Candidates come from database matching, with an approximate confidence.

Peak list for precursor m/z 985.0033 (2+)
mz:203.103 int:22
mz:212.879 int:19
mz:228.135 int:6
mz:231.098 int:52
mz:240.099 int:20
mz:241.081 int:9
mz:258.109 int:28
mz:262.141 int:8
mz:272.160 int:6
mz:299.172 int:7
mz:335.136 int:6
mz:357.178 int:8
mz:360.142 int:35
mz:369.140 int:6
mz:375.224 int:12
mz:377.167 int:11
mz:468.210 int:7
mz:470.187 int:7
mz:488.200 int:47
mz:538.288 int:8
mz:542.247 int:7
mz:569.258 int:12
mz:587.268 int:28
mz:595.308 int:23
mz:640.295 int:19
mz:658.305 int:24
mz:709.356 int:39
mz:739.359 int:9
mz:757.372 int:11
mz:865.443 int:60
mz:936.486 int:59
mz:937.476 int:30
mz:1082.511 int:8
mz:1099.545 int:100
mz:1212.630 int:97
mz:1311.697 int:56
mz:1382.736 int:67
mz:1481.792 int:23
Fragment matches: 262.141 y2; 375.224 y3; 538.288 y4; 595.308 y5; 709.356 y6; 865.443 y8; 936.486 y9; 1099.545 y10; 1212.630 y11; 1311.697 y12; 1382.736 y13; 1481.792 y14; 231.098 b2; 360.142 b3; 488.200 b4; 587.268 b5; 658.305 b6; 757.372 b7; 1082.511 y10-NH3; 470.187 b4-H2O; 569.258 b5-H2O; 640.295 b6-H2O; 739.359 b7-H2O; 203.103 a2; 228.135 internal-QV; 240.099 internal-EQ-H2O; 258.109 internal-EQ; 299.172 internal-QVA; 335.136 internal-NGY; 357.178 internal-EQV
Hits:
1. TEEQVAVIYAGVNGYLDK | 99%
PTMs: none
Error: +4.1 ppm
Matched intensity: 90%
Cleavages seen: 14 of 17
Protein match: ATP synthase subunit alpha (atpA, Q57B86)
Protein positions: 438-455
Measured neutral mass: 1967.992 Da
Order not shown by the fragments: T1-E2, G11-V12, D17-K18

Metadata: The specimen is from Brucella abortus. Peptides were generated by digestion with trypsin. Acquisition was done on Q Exactive.